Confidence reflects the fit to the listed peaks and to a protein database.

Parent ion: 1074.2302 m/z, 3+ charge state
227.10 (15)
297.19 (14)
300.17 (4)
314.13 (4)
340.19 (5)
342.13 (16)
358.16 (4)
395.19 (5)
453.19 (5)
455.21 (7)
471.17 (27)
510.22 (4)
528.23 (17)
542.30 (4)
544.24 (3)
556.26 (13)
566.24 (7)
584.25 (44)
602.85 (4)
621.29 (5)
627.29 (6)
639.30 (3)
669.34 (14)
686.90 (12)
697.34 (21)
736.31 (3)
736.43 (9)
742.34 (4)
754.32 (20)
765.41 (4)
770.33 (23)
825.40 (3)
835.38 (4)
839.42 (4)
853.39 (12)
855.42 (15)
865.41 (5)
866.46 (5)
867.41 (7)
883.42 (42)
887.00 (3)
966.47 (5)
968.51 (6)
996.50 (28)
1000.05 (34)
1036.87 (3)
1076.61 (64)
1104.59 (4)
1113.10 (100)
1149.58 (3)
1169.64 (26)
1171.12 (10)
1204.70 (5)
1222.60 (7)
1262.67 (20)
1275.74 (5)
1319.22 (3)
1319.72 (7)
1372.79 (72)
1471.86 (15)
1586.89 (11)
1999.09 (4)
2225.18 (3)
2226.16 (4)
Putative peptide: IPEDEIWLPEPESVDVPAKPITTTFLQR
P(correct): 0.99
Mods: none | Elemental formula: C148H230N34O46 | Precursor error: -0.5 ppm | Intensity explained: 88% | Bond coverage: 14 of 27 | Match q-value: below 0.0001 | From protein: Amine oxidase [flavin-containing] B (MAOB, P56560) | Position in protein: 457-484
Fragment ions: 1076.61 is y9, 1204.70 is y10, 602.85 is y10(2+), 1275.74 is y11, 1372.79 is y12, 686.90 is y12(2+), 1471.86 is y13, 736.43 is y13(2+), 1586.89 is y14, 887.00 is y16(2+), 1999.09 is y18, 1000.05 is y18(2+), 2225.18 is y20, 1113.10 is y20(2+), 1169.64 is y21(2+), 1262.67 is y22(2+), 1319.22 is y23(2+), 340.19 is b3, 455.21 is b4, 584.25 is b5, 697.34 is b6, 883.42 is b7, 996.50 is b8, 1222.60 is b10, 1104.59 is y20-17(2+), 566.24 is b5-18, 865.41 is b7-18, 556.26 is a5, 669.34 is a6, 855.42 is a7, 968.51 is a8, 227.10 is int(PE), 297.19 is int(PAK), 300.17 is int(IW), 314.13 is int(PES), 342.13 is int(PED), 358.16 is int(DEI), 453.19 is int(PEPE), 471.17 is int(PEDE), 528.23 is int(PESVD), 542.30 is int(EIWL), 544.24 is int(DEIW), 627.29 is int(PESVDV), 639.30 is int(PEPESV), 770.33 is int(PEDEIW), 1319.72 is y23(2+) M+1

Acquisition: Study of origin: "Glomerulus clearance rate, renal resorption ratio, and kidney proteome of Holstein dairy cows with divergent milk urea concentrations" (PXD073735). Material from Bos taurus was analysed. The sample: strain: German Holstein; material: kidney cortex and medulla; medium: total mixed ration, 15% crude protein. Digestion protease: trypsin. The mass spectrometer was Q Exactive HF.